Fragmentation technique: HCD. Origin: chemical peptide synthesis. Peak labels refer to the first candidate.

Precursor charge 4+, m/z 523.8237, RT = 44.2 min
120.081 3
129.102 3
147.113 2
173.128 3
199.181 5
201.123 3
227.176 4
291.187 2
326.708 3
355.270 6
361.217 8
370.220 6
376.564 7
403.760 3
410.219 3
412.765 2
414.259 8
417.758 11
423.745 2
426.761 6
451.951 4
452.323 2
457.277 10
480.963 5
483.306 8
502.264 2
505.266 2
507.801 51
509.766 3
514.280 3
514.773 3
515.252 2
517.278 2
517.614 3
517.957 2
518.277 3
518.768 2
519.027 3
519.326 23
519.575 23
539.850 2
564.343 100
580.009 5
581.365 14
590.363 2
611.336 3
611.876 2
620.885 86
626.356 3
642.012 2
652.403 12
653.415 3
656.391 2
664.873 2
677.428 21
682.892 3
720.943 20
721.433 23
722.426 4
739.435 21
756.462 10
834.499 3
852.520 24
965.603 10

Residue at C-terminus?
Lysine, i.e. K.

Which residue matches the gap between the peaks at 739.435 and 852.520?
The gap amounts to 113.085; the matching residue is leucine or isoleucine (L/I) at residue mass 113.084.

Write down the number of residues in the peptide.
19 residues.

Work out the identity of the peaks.
129.102 (y1-H2O), 147.113 (y1), 173.128 (SL-CO internal), 199.181 (LL-CO internal), 201.123 (SL internal), 227.176 (LL internal), 291.187 (b5++), 326.708 (b6++), 355.270 (b3), 361.217 (b7-H2O++), 370.220 (b7++), 376.564 (y10+++), 414.259 (y11+++), 417.758 (b8-H2O++), 426.761 (b8++), 451.951 (y12+++), 452.323 (b4), 457.277 (y8++), 480.963 (y13+++), 483.306 (b9++), 507.801 (y9++), 519.326 (precursor-H2O++++), 519.575 (precursor-H2O++++ iso1), 539.850 (b10++), 564.343 (y10++), 580.009 (y16+++), 581.365 (b5), 611.336 (PEASLL internal), 611.876 (y11-H2O++), 620.885 (y11++), 652.403 (b6), 656.391 (y6), 677.428 (y12++), 720.943 (y13++), 739.435 (b7), 756.462 (y14++), 852.520 (b8), 965.603 (b9)

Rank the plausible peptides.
{"KLLPEASLLITTRPVALEK": 0.99}

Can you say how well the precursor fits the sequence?
Taking 523.8240 as the calculated m/z, the error equals -0.5 ppm.

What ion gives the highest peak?
What appears at m/z 564.343 is y10++, namely the last 10 residues (ITTRPVALEK), charge 2+.

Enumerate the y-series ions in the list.
y1, y6, y8, y9, y10, y11, y12, y13, y14 and y16.